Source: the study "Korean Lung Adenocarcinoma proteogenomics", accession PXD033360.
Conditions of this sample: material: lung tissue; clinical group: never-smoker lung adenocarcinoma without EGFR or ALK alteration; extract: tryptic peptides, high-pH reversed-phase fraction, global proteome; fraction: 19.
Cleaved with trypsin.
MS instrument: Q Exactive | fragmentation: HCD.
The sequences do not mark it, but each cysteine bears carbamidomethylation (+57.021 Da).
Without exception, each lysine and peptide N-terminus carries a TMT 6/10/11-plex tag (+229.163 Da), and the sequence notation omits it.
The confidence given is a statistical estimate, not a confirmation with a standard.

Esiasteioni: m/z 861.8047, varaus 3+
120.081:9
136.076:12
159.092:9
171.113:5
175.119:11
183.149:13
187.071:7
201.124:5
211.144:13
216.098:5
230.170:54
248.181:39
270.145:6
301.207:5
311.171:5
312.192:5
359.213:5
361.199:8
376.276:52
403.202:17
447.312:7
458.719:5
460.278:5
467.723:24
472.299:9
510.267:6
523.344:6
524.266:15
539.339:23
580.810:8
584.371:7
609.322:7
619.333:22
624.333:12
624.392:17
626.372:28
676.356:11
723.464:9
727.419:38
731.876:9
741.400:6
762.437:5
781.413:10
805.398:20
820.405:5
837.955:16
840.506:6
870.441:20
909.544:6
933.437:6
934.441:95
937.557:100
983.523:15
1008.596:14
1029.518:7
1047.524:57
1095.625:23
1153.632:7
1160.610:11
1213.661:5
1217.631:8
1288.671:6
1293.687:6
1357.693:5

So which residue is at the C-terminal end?
It is lysine (K).

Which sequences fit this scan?
ELM[Oxidation]GEEILGASLSAPLTSYK, near certain

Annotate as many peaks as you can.
136.08 → imm. Y
171.11 → int. LG
183.15 → int. PL-CO
187.07 → int. GE
201.12 → int. SL
211.14 → int. PL
216.10 → int. GAS
230.17 → whole tag
312.19 → int. PLT
359.21 → b1
376.28 → y1
460.28 → y6-H2O++
472.30 → b2
539.34 → y2
619.33 → b3
626.37 → y3
676.36 → b4
727.42 → y4
741.40 → b5-CH4SO
805.40 → b5
840.51 → y5
870.44 → b6-CH4SO
934.44 → b6
937.56 → y6
983.52 → b7-CH4SO
1008.60 → y7
1029.52 → b7-H2O
1047.52 → b7
1095.63 → y8
1153.63 → b9-CH4SO
1160.61 → b8
1217.63 → b9
1288.67 → b10
1357.69 → b11-H2O

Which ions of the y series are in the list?
y1, y2, y3, y4, y5, y6, y7 and y8.

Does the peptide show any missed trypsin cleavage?
No site was missed.